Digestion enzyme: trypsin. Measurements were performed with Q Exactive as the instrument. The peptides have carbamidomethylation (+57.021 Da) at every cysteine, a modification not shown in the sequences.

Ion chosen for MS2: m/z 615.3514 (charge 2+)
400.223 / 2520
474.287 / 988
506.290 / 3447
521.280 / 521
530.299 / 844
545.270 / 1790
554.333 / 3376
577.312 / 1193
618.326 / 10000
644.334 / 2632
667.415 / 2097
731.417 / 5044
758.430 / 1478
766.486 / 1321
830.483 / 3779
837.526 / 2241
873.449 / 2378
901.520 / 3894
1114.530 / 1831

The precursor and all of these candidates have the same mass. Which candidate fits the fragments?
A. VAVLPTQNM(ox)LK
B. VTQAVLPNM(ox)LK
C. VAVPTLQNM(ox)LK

It's B: VTQAVLPNM(ox)LK. The counts of b and y ions that match are 2 for A, 6 for B and 2 for C.

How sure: 99%
Identified fragments: 400.223 b4, 521.280 y4, 554.333 y5-64, 618.326 y5, 667.415 y6-64, 731.417 y6, 766.486 y7-64, 830.483 y7, 837.526 y8-64, 901.520 y8